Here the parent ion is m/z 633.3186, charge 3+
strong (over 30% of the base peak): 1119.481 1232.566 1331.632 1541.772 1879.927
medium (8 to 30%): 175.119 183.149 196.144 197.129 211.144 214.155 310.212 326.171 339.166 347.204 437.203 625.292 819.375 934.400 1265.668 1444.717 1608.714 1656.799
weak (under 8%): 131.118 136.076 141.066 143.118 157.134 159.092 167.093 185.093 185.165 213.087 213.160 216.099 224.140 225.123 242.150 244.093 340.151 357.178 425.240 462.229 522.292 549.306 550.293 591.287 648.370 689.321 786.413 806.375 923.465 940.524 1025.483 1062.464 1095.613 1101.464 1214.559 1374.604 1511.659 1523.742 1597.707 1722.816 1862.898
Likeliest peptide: QLDPLVIGQDH(+57.02)YDTAR (confidence 90%)
Calculated mass: 1896.9330 Da
Explained intensity: 76%
Cleavages seen: 13 of 15
Protein's organism: Pseudomonas aeruginosa
Observed mass: 1896.934 Da
Annotation: [(175.119, "y(1)"), (347.204, "y(3)"), (462.229, "y(4)"), (625.292, "y(5)"), (819.375, "y(6)"), (934.400, "y(7)"), (1062.464, "y(8)"), (1119.481, "y(9)"), (1232.566, "y(10)"), (1331.632, "y(11)"), (1444.717, "y(12)"), (1541.772, "y(13)"), (1656.799, "y(14)"), (242.150, "b(2)"), (357.178, "b(3)"), (1101.464, "y(9)-H2O"), (1214.559, "y(10)-H2O"), (224.140, "b(2)-H2O"), (225.123, "b(2)-NH3"), (339.166, "b(3)-H2O"), (340.151, "b(3)-NH3"), (437.203, "b(4)-NH3"), (549.306, "b(5)-H2O"), (648.370, "b(6)-H2O"), (214.155, "a(2)"), (183.149, "int. PL-CO"), (185.093, "int. DP-CO"), (185.165, "int. LV-CO"), (211.144, "int. PL"), (213.087, "int. DP"), (213.160, "int. LV"), (216.099, "int. QD-CO"), (244.093, "int. QD"), (310.212, "int. PLV"), (326.171, "int. LDP"), (425.240, "int. DPLV"), (136.076, "Y immonium")]

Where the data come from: The sample comes from Pseudomonas aeruginosa BWHPSA046. Sample details: strain: PAO1; material: total cell lysate; extract: streptavidin enrichment of desthiobiotin-clicked proteins. Digested with trypsin. These spectra were measured on Q Exactive Plus. Fragment m/z values are singly charged equivalents where a charge could be assigned, and as recorded otherwise.